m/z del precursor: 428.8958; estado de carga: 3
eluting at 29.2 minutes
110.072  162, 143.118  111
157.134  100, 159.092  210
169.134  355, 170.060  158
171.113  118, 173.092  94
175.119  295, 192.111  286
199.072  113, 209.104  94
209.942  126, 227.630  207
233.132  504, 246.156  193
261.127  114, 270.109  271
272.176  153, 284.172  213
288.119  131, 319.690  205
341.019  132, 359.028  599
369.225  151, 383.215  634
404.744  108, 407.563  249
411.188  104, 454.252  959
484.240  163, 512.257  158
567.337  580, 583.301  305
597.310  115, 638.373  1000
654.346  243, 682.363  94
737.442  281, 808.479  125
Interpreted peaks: 175.119 y1 +R; 246.156 y2 +A; 383.215 y3 +H; 192.111 y3^2; 454.252 y4 +A; 227.630 y4^2; 567.337 y5 +L; 284.172 y5^2; 638.373 y6 +A; 319.690 y6^2; 737.442 y7 +V; 369.225 y7^2; 808.479 y8 +A; 404.744 y8^2; 261.127 b2 +M[Oxidation]L; 484.240 b5-CH4SO; 654.346 b7-CH4SO; 233.132 a2; 407.563 precursor-CH4SO^3; 143.118 int(AV-CO); 171.113 int(AV); 173.092 int(TA); 209.104 int(AH); 270.109 int(DTA-H2O); 288.119 int(DTA); 110.072 immonium H
Hits:
* M[Oxidation]LDTAVALAHAR | 0.99
Modifications: oxidation on M1; Molecular formula: C54H93N17O17S; Calculated mass: 1283.6656 Da; Mass error: -0.0 ppm; Explained intensity: 73%; Bond coverage: 9 of 11; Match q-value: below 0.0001

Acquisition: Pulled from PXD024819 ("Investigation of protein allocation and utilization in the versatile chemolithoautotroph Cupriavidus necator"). Sample: Cupriavidus necator H16. Recorded for this sample: strain: H16 (DSM 428); genome: GCA_000009285.2; material: whole cells; setting: chemostat steady state; medium: minimal medium, ammonium limitation (fructose carbon source); dilution rate: 0.20 per hour. Protein cleavage by trypsin. The peptide ions were fragmented by HCD; the mass spectrometer was Q Exactive HF.